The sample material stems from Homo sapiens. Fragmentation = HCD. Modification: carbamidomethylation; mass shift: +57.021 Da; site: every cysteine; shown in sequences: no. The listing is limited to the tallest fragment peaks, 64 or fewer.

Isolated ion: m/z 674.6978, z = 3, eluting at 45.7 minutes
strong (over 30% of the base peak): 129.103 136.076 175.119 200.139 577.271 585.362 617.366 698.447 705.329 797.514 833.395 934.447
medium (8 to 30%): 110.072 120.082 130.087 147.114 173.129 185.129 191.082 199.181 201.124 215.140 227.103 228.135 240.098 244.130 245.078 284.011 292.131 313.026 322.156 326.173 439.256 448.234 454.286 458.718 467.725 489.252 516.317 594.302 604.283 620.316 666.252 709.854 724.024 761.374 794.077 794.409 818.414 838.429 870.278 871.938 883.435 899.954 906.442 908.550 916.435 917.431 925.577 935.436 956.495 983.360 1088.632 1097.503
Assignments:
y1: 147.114
y5: 585.362
y6: 698.447
y7: 797.514
y8: 925.577
y9: 1088.632
b3: 448.234
b4: 577.271
b5: 705.329
b6: 833.395
b7: 934.447
b7++: 467.725
b8: 1097.503
y1-H2O: 129.103
y1-NH3: 130.087
y8-NH3: 908.550
y8-H2O++: 454.286
b7-H2O: 916.435
b7-H2O++: 458.718
b9-H2O++: 604.283
a7: 906.442
int QV-CO: 200.139
int PE: 227.103
int QV: 228.135
int QY: 292.131
int PEV: 326.173
int VIPE: 439.256
immonium Y: 136.076
Best match: RQYEQQTYQVIPEVIK 0.99
Modifications: none
Mass error: +6.6 ppm
Intensity explained: 59%
Bonds covered: 10 of 15
From protein: Eukaryotic translation initiation factor 3 subunit L (EIF3L, Q9Y262)
Location: 38-53
Species: Homo sapiens
Neutral mass: 2021.072 Da